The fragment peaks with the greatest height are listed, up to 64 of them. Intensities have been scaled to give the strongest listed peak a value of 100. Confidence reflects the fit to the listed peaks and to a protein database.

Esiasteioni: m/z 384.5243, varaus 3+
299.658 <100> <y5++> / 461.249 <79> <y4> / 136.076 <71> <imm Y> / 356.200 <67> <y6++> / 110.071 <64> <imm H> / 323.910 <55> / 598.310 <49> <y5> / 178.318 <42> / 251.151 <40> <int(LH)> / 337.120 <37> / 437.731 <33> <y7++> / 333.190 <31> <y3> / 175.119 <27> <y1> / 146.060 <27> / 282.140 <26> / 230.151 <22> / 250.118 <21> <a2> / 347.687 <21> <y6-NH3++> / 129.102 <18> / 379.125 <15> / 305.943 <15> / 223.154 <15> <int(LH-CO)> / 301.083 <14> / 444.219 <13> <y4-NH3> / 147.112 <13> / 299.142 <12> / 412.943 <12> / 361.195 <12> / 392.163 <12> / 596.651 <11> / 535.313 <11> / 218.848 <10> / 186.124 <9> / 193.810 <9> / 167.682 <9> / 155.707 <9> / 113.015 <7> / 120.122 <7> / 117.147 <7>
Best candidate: NYYLHQSAR (confidence 0.99)
PTMs: none; Molecular formula: C51H74N16O15; Theoretical neutral mass: 1150.5520 Da; Mass error: -0.8 ppm; Bonds covered: 6 of 8; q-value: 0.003

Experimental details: The study covers Yarrowia lipolytica and Rhodotorula toruloides. Sample details: strain: IFO0880; material: cells; method: label-free data-dependent acquisition, Orbitrap Fusion Lumos. Proteins were digested with trypsin. Tandem mass spectra were obtained by HCD.